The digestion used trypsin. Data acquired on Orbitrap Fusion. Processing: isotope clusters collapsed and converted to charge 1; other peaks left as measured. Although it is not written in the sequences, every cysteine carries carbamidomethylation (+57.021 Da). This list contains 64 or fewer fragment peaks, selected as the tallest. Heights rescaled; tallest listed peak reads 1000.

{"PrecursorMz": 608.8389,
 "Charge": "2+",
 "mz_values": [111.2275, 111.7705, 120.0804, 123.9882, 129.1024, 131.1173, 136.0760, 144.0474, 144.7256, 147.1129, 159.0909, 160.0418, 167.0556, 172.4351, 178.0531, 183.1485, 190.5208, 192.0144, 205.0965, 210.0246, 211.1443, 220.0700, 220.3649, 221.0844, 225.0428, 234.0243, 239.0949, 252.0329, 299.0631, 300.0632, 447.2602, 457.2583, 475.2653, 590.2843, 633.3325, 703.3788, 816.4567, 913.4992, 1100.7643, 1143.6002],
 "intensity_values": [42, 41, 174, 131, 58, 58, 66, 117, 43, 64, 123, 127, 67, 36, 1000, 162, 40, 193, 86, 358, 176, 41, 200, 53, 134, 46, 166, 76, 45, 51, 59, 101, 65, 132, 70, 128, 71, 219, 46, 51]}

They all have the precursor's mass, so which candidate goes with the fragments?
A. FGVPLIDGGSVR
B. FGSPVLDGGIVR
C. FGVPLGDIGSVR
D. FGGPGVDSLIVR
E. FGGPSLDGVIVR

Answer: A
In terms of matched b and y ions, the counts are 7 for A, 1 for B, 5 for C, 1 for D and 1 for E.

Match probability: 99%
Marked peaks: 120.0804 = imm F, 205.0965 = b_2, 457.2583 = y_9++, 475.2653 = y_5, 590.2843 = y_6, 703.3788 = y_7, 816.4567 = y_8, 913.4992 = y_9